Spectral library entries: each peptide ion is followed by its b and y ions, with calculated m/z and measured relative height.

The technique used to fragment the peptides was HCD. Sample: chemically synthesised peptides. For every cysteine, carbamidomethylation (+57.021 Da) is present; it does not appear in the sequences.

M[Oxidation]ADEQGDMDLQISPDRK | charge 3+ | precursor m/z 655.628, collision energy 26
147.113	3	y1+
219.080	37	b2+
258.150	2	y4++
301.666	8	y5++
303.214	15	y2+
334.107	13	b3+
358.208	9	y6++
422.238	8	y7++
463.149	15	b4+
478.780	14	y8++
515.294	29	y4+
536.293	9	y9++
591.208	12	b5+
601.814	17	y10++
602.326	80	y5+
659.327	7	y11++
687.838	80	y12++
715.410	48	y6+
751.867	35	y13++
763.256	8	b7+
816.388	39	y14++
843.468	22	y7+
873.902	100	y15++
894.297	2	b8+
909.420	33	y16++
956.552	7	y8+
1009.324	30	b9+
1122.408	5	b10+
1202.620	2	y10+
1250.466	6	b11+

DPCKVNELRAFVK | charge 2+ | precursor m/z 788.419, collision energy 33
147.113	9	y1+
213.087	5	b2+
246.181	7	y2+
373.118	13	b3+
393.250	2	y3+
464.287	4	y4+
501.213	5	b4+
538.317	1	y9++
556.779	2	b9++
592.298	2	b10++
600.281	6	b5+
602.364	8	y10++
620.388	4	y5+
665.832	8	b11++
682.379	16	y11++
714.324	1	b6+
715.366	8	b12++
730.906	100	y12++
733.472	12	y6+
843.367	1	b7+
862.515	6	y7+
956.451	1	b8+
976.557	31	y8+
1075.626	33	y9+
1112.552	1	b9+
1183.589	1	b10+
1203.721	15	y10+
1330.657	2	b11+
1363.751	5	y11+
1429.726	1	b12+

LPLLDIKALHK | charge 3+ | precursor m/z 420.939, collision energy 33
147.113	30	y1+
211.144	100	b2+
284.172	25	y2+
298.698	13	y5++
324.228	19	b3+
355.240	54	y6++
397.256	11	y3+
397.263	11	b7++
412.753	10	y7++
468.293	61	y4+
469.295	43	y8++
525.837	39	y9++
552.339	21	b5+
574.364	50	y10++
596.388	41	y5+
709.472	14	y6+
824.499	40	y7+
864.555	6	b8+
937.583	44	y8+
1050.667	12	y9+

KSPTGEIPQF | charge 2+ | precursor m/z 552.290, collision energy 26
166.086	24	y1+
216.134	3	b2+
294.145	6	y2+
313.187	1	b3+
357.195	1	b7++
391.198	75	y3+
405.721	7	b8++
414.235	8	b4+
469.751	14	b9++
471.256	1	b5+
504.282	6	y4+
600.299	9	b6+
690.346	1	y6+
713.383	100	b7+
791.393	1	y7+
810.436	7	b8+
888.446	3	y8+
938.494	23	b9+
975.478	1	y9+